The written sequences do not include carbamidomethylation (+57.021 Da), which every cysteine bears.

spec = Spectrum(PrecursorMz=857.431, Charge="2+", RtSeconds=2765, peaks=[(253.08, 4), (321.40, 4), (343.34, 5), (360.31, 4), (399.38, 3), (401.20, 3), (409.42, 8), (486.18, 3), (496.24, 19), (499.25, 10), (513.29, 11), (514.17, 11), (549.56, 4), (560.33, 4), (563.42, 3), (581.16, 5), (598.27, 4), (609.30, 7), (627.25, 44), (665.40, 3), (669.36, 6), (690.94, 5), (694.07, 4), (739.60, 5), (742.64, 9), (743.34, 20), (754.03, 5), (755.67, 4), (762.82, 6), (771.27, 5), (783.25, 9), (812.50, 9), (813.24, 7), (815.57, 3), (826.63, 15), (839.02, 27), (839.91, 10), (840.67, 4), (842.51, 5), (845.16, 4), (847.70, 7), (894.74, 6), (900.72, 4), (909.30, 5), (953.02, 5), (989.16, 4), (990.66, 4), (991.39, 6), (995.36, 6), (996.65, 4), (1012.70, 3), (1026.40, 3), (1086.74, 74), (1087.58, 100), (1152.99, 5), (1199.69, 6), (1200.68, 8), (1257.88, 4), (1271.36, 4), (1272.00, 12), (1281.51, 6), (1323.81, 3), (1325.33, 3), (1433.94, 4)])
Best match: DIITALPGNADEIEN[+0.9840]K (uncertain) or DIITALPGN[+0.9840]ADEIENK (outside chance)
Neutral mass: 1712.847 Da
Annotation (top candidate): 609.30 -> b6-18, 627.25 -> b6, 743.34 -> y14(2+), 990.66 -> y9, 1087.58 -> y10, 1200.68 -> y11, 1323.81 -> b13

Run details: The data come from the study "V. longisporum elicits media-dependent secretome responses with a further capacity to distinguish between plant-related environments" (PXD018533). Species sampled: Verticillium longisporum. The peptides result from digestion with trypsin. Recorded with CID fragmentation (instrument: LTQ Orbitrap Velos). Expect fragment mass errors of up to 0.5 m/z.